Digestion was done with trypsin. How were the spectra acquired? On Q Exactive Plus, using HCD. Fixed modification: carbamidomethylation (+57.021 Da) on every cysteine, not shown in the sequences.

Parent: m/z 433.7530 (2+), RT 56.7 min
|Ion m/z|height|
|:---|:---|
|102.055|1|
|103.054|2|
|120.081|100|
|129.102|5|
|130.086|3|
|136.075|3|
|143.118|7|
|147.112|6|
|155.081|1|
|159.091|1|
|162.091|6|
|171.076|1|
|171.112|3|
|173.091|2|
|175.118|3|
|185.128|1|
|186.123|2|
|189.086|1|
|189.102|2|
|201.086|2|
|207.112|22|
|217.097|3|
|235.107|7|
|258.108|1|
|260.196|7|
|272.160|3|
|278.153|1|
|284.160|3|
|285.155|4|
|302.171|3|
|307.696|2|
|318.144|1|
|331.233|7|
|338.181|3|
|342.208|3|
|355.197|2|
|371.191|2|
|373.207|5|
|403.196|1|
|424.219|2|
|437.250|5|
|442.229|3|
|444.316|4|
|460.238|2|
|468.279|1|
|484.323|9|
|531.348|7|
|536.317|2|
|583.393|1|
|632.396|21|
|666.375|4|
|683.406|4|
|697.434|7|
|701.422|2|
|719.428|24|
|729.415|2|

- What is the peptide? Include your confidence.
  * FSTSLALK | 0.99

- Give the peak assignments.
  F immonium (120.081); y1-H2O (129.102); y1-NH3 (130.086); y1 (147.112); ST-H2O internal (171.076); LA internal (185.128); ST internal (189.086); a2 (207.112); b2-H2O (217.097); b2 (235.107); y2 (260.196); SLA internal (272.160); TSL-H2O internal (284.160); TSL internal (302.171); y6-H2O++ (307.696); b3-H2O (318.144); y3 (331.233); TSLA internal (373.207); y4 (444.316); y5 (531.348); y6 (632.396); y7-H2O (701.422); y7 (719.428)
Apparently also in the isolation window: AVNVPVLR/2 at m/z 434.27, with b2 (171.112); y1 (175.118); b3 (285.155); y4 (484.323); y5 (583.393); y6 (697.434)